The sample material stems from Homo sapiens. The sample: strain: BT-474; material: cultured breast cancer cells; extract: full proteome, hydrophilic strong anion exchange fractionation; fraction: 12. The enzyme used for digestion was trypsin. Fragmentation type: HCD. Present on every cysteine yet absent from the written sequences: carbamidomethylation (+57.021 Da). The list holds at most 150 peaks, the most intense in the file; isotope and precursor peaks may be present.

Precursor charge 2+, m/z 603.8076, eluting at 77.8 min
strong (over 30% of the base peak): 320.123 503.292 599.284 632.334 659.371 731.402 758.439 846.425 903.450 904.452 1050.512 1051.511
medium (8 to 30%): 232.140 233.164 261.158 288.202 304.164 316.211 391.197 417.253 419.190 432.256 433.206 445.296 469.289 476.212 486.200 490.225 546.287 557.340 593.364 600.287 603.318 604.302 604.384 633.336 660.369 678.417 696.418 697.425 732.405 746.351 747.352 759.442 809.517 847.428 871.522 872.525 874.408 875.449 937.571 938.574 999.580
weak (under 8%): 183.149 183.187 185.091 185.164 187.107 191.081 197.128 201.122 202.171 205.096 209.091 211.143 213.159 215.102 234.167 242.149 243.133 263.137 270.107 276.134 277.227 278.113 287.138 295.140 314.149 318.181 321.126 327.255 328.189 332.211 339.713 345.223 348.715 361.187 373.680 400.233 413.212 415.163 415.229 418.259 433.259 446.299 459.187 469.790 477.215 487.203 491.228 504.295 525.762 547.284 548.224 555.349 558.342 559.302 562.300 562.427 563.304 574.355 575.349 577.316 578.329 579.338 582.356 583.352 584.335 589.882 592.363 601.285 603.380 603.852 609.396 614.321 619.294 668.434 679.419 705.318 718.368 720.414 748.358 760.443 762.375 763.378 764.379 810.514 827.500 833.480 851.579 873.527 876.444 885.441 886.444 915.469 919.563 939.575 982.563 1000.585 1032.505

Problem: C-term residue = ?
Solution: Residue: arginine (R).

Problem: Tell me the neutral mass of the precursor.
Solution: 1205.601 Da. Working: subtract the proton mass 1.00728 from the m/z, then multiply by 2.

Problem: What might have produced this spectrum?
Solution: [+43.0058]-LFGDVEASLGR
Match confidence: 0.99

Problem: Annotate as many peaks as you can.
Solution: 232.140: y2; 304.164: b2; 320.123: int. FGD; 321.126: int. FGD M+1; 345.223: y3; 361.187: b3; 415.229: y4-NH3; 419.190: int. FGDV; 432.256: y4; 433.259: y4 M+1; 476.212: b4; 477.215: b4 M+1; 503.292: y5; 504.295: y5 M+1; 525.762: y10²⁺; 614.321: y6-H2O; 632.334: y6; 633.336: y6 M+1; 731.402: y7; 732.405: y7 M+1; 846.425: y8; 847.428: y8 M+1; 885.441: y9-H2O; 886.444: y9-H2O M+1; 903.450: y9; 904.452: y9 M+1; 1032.505: b10; 1050.512: y10; 1051.511: y10 M+1

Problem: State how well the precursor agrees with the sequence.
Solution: m/z (calc) = 603.8093; error = -2.8 ppm.